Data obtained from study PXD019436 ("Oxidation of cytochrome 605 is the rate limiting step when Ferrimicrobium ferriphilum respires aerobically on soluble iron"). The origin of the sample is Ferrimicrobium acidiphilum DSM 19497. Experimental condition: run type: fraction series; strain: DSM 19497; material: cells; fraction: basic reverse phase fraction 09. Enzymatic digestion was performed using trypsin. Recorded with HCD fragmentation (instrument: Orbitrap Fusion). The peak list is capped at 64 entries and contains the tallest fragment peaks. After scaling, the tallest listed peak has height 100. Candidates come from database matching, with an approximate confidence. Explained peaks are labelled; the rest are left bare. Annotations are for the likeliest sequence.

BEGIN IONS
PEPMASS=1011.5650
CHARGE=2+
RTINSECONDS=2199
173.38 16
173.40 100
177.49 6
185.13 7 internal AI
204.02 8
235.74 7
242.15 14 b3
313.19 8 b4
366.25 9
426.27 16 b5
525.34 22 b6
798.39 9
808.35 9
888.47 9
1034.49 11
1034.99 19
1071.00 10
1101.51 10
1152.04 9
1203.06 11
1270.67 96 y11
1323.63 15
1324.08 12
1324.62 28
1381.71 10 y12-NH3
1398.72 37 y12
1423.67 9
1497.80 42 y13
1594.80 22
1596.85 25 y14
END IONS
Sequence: VAAAIVVQPSVVIDQEDLR [0.90]
Modifications: none; Elemental formula: C89H152N24O29; Monoisotopic mass: 2021.1157 Da; Error: -0.1 ppm; Cleavages seen: 6 of 18; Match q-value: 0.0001; Taxon: Ferrimicrobium acidiphilum